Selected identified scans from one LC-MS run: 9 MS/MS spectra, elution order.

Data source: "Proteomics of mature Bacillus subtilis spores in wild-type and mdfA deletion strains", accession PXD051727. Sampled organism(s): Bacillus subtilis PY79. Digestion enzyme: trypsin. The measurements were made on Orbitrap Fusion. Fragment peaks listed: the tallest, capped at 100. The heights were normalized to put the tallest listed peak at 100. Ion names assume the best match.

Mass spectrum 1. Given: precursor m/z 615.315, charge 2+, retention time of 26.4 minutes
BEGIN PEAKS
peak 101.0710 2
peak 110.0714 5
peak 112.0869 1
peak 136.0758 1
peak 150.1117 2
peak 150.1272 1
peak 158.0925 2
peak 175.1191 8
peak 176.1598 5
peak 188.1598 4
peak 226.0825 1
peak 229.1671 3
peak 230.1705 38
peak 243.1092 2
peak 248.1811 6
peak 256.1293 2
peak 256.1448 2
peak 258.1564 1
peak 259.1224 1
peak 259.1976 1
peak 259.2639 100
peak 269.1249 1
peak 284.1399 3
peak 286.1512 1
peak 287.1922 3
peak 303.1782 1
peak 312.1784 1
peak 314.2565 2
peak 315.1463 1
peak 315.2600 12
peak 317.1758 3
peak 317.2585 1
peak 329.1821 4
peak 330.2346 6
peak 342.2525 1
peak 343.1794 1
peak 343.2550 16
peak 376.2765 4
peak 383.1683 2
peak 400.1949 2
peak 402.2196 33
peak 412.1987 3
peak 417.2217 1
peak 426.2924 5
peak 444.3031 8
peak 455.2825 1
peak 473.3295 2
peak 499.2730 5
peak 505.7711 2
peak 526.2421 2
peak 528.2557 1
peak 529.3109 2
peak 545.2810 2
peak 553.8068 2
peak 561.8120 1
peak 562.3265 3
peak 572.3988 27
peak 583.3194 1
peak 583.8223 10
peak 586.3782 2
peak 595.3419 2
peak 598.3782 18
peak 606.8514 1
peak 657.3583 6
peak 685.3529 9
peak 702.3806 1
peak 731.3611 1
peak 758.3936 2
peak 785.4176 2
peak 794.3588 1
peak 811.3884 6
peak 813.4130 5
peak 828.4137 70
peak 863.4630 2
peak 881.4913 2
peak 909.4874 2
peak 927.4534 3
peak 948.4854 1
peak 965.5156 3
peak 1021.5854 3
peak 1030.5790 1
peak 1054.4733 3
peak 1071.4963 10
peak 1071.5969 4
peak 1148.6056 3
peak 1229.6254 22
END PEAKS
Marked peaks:
y1 +R 175.12
y2 +Q 303.18
y3 +N 417.22
y4 +Q 545.28
y5 +W 731.36
y6 +P 828.41
b1 +(tmt)-G 287.19
b2 +D 402.22
b3 +P 499.27
b4 +W 685.35
b5 +Q 813.41
b6 +N 927.45
y1-NH3 158.09
y2-NH3 286.15
y3-NH3 400.19
y4-NH3 528.26
y6-NH3 811.39
a1 259.20
a4 657.36
a5 785.42
parent 1229.63
internal-PWQ 412.20
internal-PWQN 526.24
immonium Q 101.07
immonium R-NH3 112.09
whole tag 230.17
Likeliest peptide: (tmt)-GDPWQNQR, near certain, 99%

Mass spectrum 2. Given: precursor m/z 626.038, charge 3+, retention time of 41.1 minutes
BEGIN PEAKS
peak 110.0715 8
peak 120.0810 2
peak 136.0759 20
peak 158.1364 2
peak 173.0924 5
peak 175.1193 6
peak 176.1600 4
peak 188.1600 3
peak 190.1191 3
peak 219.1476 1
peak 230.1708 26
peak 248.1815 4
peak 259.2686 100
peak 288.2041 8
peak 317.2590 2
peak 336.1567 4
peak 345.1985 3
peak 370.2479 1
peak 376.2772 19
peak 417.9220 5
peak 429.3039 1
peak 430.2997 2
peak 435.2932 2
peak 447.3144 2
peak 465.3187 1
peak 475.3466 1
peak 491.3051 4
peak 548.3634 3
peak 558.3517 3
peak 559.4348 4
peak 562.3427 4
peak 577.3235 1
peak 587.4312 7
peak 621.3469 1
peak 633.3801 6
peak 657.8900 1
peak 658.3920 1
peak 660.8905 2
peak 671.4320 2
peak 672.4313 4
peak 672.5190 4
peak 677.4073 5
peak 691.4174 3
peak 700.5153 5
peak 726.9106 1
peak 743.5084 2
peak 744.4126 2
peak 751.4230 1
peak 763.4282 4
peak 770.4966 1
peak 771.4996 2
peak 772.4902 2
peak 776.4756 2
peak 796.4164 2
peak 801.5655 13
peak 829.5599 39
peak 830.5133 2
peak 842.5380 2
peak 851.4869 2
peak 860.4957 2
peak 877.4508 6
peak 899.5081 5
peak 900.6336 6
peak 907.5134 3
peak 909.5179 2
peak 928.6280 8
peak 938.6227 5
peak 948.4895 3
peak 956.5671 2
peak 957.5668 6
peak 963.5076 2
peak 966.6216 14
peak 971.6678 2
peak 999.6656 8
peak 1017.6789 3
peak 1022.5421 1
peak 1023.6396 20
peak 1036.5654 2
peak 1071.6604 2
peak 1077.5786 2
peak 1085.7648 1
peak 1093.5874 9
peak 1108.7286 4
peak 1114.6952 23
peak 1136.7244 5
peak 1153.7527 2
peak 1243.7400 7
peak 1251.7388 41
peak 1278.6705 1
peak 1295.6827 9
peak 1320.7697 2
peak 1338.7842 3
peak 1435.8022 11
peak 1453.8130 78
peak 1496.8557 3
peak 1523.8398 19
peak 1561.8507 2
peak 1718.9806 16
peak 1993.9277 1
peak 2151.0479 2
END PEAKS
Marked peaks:
y1 +K(tmt) 376.28
y2 +D 491.31
y3 +A 562.34
y4 +A 633.38
y6 +DE 877.45
y7 +A 948.49
b1 +(tmt)-K(tmt) 587.43
b2 +L 700.52
b3 +E 829.56
b4 +V 928.63
b5 +A 999.67
b6 +D 1114.70
b7 +E 1243.74
b8 2+ +A 657.89
y5-H2O 744.41
a1 559.43
a2 672.52
a3 801.57
a4 900.63
a5 971.67
whole tag 230.17
b8 2+ M+1 658.39
Likeliest peptide: (tmt)-K(tmt)LEVADEAADK(tmt), near certain, 99%

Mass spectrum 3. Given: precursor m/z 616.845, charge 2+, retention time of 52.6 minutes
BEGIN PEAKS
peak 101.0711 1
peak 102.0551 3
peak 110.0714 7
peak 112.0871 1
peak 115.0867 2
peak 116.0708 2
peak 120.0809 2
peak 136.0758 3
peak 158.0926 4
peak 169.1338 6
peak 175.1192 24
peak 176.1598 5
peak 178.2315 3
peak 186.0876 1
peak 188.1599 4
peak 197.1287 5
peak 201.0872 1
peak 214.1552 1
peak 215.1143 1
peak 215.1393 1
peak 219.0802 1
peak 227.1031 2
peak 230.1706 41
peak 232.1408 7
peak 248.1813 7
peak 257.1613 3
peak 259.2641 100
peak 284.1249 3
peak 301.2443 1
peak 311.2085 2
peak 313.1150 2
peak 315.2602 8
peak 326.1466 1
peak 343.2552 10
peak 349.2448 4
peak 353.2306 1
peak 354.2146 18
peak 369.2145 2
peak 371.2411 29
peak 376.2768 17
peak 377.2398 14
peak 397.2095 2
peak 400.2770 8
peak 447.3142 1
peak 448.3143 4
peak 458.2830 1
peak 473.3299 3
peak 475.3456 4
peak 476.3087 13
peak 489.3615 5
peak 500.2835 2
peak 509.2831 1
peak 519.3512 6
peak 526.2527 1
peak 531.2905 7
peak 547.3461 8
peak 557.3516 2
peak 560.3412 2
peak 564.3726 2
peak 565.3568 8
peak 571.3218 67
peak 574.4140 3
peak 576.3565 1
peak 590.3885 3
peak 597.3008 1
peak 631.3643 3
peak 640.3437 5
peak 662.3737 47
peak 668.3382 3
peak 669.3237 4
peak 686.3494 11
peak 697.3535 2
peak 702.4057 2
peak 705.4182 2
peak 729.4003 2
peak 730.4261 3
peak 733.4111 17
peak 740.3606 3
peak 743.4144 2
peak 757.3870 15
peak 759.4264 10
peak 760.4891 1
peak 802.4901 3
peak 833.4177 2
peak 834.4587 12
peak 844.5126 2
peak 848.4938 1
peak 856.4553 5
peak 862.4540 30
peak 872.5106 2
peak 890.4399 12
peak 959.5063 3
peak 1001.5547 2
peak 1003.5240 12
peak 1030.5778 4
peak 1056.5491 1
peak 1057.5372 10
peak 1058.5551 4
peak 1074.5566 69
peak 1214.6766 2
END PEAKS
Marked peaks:
y1 +R 175.12
y2 +G 232.14
y5 +GIE 531.29
y7 +PE 757.39
y8 +V 856.46
b1 +(tmt)-F 377.24
b2 +V 476.31
b4 +PE 702.41
b5 +G 759.43
b6 +I 872.51
b7 +E 1001.55
y1-NH3 158.09
y2-NH3 215.11
y7-NH3 740.36
a1 349.24
a2 448.31
a6 844.51
immonium E 102.06
immonium R-NH3 112.09
immonium F 120.08
whole tag 230.17
Likeliest peptide: (tmt)-FVPEGIEGR, near certain, 99%

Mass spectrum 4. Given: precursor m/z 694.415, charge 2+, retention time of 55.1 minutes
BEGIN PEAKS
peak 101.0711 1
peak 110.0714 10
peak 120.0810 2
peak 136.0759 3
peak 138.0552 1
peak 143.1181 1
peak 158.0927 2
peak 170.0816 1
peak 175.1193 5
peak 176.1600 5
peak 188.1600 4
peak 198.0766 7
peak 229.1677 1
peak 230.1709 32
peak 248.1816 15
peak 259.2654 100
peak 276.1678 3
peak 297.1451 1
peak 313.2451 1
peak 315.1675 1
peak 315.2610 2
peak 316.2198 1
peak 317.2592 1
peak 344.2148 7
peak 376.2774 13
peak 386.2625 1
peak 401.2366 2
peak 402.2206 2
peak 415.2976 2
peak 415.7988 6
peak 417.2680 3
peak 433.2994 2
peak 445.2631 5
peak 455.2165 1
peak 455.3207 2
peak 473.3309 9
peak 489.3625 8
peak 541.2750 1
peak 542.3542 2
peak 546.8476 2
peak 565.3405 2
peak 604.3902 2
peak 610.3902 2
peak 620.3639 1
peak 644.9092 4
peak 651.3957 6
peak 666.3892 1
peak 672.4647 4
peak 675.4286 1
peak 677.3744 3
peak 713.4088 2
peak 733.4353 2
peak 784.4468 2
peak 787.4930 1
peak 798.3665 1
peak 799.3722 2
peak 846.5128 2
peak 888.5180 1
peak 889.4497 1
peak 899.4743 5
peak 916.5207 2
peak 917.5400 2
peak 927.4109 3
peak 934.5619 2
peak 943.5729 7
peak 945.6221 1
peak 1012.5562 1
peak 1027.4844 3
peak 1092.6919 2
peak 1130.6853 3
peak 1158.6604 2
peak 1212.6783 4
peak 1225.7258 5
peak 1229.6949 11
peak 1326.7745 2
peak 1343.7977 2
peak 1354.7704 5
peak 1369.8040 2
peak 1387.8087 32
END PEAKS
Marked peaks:
y1 +K(tmt) 376.28
y2 +L 489.36
y3 +D 604.39
y4 +E 733.44
y5 +L 846.51
y6 +P 943.57
b1 +(tmt)-N 344.21
b2 +T 445.26
b5 +PLE 784.45
b6 +D 899.47
b7 +L 1012.56
a1 316.22
a2 417.27
whole tag 230.17
Likeliest peptide: (tmt)-NTPLEDLK(tmt), very likely, 90%

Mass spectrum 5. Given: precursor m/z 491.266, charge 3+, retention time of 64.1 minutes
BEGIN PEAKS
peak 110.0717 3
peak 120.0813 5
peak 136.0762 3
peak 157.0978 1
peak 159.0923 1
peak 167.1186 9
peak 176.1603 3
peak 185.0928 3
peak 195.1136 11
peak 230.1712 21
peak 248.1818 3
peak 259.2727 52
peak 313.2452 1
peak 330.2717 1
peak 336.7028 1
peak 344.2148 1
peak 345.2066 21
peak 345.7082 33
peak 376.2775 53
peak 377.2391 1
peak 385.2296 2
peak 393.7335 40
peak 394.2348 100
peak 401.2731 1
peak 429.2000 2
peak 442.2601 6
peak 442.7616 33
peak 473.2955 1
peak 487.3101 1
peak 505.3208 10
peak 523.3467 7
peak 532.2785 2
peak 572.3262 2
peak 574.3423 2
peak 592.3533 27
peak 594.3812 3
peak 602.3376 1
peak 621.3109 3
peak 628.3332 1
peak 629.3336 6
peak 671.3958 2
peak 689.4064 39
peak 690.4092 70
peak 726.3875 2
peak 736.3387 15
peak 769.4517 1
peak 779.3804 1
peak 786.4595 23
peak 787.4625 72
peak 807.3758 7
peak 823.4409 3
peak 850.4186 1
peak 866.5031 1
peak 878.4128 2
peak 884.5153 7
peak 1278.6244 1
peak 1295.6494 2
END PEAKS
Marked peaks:
y1 +K(tmt) 376.28
y2 +F 523.35
y3 +A 594.38
b1 +(tmt)-F 377.24
b3 +ED 621.31
b4 +D 736.34
b5 +A 807.38
b6 +A 878.41
a5 779.38
a6 850.42
immonium F 120.08
whole tag 230.17
Likeliest peptide: (tmt)-FEDDAAAFK(tmt), very likely, 90%

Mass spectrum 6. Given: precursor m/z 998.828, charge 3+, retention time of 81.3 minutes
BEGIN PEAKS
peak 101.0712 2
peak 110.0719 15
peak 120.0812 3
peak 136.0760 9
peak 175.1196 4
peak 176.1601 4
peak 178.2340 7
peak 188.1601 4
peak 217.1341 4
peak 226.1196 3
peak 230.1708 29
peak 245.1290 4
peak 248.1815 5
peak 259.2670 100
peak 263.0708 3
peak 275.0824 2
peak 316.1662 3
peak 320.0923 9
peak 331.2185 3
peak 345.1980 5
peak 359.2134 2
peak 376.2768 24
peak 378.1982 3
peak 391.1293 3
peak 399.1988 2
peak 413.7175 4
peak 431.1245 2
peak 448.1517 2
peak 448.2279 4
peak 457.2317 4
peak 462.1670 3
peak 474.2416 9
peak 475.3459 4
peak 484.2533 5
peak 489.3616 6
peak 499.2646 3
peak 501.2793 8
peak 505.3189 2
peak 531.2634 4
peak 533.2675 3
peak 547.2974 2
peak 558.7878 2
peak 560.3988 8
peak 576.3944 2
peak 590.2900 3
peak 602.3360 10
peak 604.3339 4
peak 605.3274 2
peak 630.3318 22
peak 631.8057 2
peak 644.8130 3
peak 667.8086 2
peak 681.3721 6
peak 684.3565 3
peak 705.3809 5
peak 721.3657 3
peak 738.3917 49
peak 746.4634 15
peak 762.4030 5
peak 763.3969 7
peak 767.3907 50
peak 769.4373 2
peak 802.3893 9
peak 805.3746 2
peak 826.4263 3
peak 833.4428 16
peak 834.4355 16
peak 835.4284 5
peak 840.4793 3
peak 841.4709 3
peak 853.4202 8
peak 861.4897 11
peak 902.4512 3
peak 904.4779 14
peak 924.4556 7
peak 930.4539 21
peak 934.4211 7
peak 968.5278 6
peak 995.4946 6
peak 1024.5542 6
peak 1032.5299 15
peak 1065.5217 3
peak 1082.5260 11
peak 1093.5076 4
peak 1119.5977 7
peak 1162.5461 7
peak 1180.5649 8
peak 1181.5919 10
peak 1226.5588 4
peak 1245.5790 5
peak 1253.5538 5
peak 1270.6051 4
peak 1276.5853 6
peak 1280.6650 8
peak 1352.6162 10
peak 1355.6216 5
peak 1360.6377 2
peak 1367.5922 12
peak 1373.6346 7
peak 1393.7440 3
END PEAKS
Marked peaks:
y1 +K(tmt) 376.28
y2 +V 475.35
y3 +T 576.39
y8 1119.60
y10 2+ +LE 681.37
b1 +(tmt)-T 331.22
b3 +SE 547.30
b4 +H 684.36
b5 2+ +A 378.20
b6 +A 826.43
b6 2+ 413.72
b7 2+ +S 457.23
b11 1245.58
b12 +Q 1373.63
y17-H2O 2+ 1032.53
b7-H2O 2+ 448.23
b12-H2O 1355.62
immonium Q 101.07
immonium H 110.07
immonium F 120.08
whole tag 230.17
Likeliest peptide: (tmt)-TSEHAASMGGSQIFLEPGEEMTVK(tmt), very likely, 90%
Probable second peptide in the scan: (tmt)-EDGVHYYC(cam)NISSPFAYDGEAIK(tmt)/3 at m/z 998.48, with b2 474.24, y2 489.36, b3 531.26, y3 560.40, b4 630.33, y5 746.46, b5 767.39, y6 861.49, b6 930.45, y7 1024.55, b8 1253.55, b9 1367.59

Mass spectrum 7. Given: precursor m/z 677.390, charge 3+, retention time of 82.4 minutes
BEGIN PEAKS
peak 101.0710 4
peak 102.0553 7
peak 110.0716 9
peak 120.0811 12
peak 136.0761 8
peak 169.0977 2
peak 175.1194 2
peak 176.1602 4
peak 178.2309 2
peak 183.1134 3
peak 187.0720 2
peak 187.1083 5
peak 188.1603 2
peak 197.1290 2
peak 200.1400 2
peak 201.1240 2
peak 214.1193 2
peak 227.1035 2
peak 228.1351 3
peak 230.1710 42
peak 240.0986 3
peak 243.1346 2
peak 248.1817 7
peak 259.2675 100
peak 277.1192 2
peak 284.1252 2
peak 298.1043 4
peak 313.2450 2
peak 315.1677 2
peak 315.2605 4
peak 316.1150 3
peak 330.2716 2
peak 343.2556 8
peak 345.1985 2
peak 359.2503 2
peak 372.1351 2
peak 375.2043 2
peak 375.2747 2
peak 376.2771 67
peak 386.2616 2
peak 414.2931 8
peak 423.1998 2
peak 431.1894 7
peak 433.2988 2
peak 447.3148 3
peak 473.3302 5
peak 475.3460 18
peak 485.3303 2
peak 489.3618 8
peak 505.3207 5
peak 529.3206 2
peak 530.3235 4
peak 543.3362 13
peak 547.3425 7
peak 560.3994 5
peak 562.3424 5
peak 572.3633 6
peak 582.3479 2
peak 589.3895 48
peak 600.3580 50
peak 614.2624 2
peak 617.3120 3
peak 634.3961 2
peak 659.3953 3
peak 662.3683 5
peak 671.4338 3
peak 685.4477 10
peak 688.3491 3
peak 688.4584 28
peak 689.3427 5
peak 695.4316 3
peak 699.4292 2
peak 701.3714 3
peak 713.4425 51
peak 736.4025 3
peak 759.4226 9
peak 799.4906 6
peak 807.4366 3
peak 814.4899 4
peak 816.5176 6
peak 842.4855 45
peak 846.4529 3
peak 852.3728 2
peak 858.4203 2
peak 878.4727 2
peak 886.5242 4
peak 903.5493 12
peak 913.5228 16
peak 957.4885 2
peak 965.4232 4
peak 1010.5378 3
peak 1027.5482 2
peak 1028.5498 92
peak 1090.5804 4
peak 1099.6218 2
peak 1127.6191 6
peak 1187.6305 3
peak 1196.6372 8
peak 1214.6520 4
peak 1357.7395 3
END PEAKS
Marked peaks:
y1 +K(tmt) 376.28
y2 +V 475.35
y3 +N 589.39
y4 +V 688.46
y5 +Q 816.52
y6 +S 903.55
b1 +(tmt)-I 343.26
b2 +A 414.29
b3 +E 543.34
b4 +G 600.36
b5 +L 713.44
b6 +E 842.49
b7 +A 913.52
b8 +D 1028.55
b9 +V 1127.62
b10 +S 1214.65
y1-NH3 359.25
y3-NH3 572.36
y4-NH3 671.43
y5-NH3 799.49
y6-NH3 886.52
b4-H2O 582.35
b5-H2O 695.43
b8-H2O 1010.54
b10-H2O 1196.64
a1 315.26
a5 685.45
a6 814.49
a9 1099.62
internal-VS-H2O 169.10
internal-EG 187.07
internal-VS 187.11
internal-QV-CO 200.14
internal-VN 214.12
internal-QV 228.14
internal-LE 243.13
internal-EAD-H2O 298.10
internal-VSQ 315.17
internal-EAD 316.12
immonium Q 101.07
immonium E 102.06
whole tag 230.17
Likeliest peptide: (tmt)-IAEGLEADVSQVNVK(tmt), near certain, 99%

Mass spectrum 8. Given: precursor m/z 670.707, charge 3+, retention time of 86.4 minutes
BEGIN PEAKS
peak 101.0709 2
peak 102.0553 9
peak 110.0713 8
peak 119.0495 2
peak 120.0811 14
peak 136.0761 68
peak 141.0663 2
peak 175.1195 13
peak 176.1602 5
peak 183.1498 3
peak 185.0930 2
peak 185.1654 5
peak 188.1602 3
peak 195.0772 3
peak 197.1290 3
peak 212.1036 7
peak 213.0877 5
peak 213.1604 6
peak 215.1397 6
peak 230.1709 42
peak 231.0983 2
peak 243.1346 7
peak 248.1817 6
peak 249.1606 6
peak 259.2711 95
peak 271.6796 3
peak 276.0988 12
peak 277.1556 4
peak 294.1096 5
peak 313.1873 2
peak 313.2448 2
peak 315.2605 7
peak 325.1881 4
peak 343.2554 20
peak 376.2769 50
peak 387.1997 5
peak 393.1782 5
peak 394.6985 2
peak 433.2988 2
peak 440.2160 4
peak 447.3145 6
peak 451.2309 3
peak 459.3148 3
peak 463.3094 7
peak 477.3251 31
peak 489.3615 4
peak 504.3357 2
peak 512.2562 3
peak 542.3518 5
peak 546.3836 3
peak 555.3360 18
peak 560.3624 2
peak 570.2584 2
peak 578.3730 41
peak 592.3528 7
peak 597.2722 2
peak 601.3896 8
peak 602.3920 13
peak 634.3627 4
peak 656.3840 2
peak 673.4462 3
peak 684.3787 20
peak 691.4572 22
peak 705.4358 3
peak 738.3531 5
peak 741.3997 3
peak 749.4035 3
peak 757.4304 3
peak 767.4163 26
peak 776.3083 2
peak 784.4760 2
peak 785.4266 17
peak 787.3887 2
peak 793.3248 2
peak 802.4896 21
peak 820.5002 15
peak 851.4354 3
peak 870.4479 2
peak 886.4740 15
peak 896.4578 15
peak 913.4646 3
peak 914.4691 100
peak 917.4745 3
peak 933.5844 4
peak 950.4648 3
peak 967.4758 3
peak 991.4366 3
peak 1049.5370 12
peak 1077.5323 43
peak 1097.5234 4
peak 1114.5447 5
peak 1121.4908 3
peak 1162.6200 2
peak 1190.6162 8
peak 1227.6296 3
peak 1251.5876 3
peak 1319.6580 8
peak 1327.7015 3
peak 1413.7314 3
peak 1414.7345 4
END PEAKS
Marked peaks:
y1 +K(tmt) 376.28
y2 +T 477.33
y3 +T 578.37
y4 +L 691.46
y5 +E 820.50
y6 +L 933.58
b1 +(tmt)-L 343.26
b3 +PD 555.34
b4 +E 684.38
b5 +T 785.43
b6 +E 914.47
b7 +Y 1077.53
b8 +L 1190.62
b9 +E 1319.66
y2-H2O 459.31
y3-H2O 560.36
y4-H2O 673.45
y5-H2O 802.49
b5-H2O 767.42
b6-H2O 896.46
b10-H2O 1414.73
a1 315.26
a4 656.38
a5 757.43
a6 886.47
a7 1049.54
a8 1162.62
internal-PD-CO 185.09
internal-LT-H2O 197.13
internal-PD 213.09
internal-LT 215.14
internal-ET 231.10
internal-LE 243.13
internal-YL-CO 249.16
internal-YL 277.16
immonium E 102.06
immonium Y 136.08
whole tag 230.17
Likeliest peptide: (tmt)-LPDETEYLELTTK(tmt), near certain, 99%

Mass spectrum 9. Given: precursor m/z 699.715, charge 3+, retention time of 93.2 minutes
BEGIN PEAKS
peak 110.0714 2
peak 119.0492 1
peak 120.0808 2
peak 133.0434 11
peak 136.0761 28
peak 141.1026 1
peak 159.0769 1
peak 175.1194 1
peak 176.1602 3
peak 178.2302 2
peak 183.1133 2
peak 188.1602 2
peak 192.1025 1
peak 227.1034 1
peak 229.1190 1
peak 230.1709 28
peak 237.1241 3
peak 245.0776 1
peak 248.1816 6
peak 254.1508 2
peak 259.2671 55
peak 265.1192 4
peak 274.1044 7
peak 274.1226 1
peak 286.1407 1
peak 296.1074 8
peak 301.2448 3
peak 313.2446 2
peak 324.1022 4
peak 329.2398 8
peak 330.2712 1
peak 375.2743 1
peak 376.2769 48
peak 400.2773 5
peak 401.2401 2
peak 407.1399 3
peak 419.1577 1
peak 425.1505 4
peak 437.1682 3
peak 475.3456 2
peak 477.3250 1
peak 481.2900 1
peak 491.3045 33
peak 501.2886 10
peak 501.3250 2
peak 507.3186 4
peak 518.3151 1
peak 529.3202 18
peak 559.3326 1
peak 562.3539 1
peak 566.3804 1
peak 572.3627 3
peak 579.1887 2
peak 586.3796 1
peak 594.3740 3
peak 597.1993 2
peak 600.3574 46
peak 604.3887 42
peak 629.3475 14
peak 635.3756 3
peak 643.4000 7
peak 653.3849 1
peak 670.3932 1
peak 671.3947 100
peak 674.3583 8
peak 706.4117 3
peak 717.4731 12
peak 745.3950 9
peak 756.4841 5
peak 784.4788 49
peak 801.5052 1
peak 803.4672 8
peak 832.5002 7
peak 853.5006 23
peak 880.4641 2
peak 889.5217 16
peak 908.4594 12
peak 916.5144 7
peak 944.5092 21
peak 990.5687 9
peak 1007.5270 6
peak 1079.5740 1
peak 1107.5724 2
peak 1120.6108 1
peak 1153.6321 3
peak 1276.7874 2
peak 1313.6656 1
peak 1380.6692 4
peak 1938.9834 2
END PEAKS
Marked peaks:
y1 +K(tmt) 376.28
y2 +D 491.30
y3 +L 604.39
y4 +I 717.47
y5 +D 832.50
y6 +G 889.52
y7 +T 990.57
y8 +Y 1153.63
y9 +C(cam) 1313.67
b1 +(tmt)-V 329.24
b2 +A 400.28
b3 +E 529.32
b4 +A 600.36
b5 +A 671.39
b6 +I 784.48
b7 +C(cam) 944.51
b8 +Y 1107.57
b11 +TGD 1380.67
y3-H2O 586.38
b5-H2O 653.38
a1 301.24
a3 501.33
a4 572.36
a5 643.40
a6 756.48
a7 916.51
a8 1079.57
internal-TG 159.08
internal-DI 229.12
internal-YT-CO 237.12
internal-YT 265.12
internal-TGD 274.10
internal-IC(cam) 274.12
internal-GDI 286.14
internal-C(cam)Y-CO 296.11
internal-C(cam)Y 324.10
internal-C(cam)YT-H2O 407.14
internal-C(cam)YT 425.15
internal-YTGD 437.17
immonium C(cam) 133.04
immonium Y 136.08
whole tag 230.17
Likeliest peptide: (tmt)-VAEAAIC(cam)YTGDILDK(tmt), near certain, 99%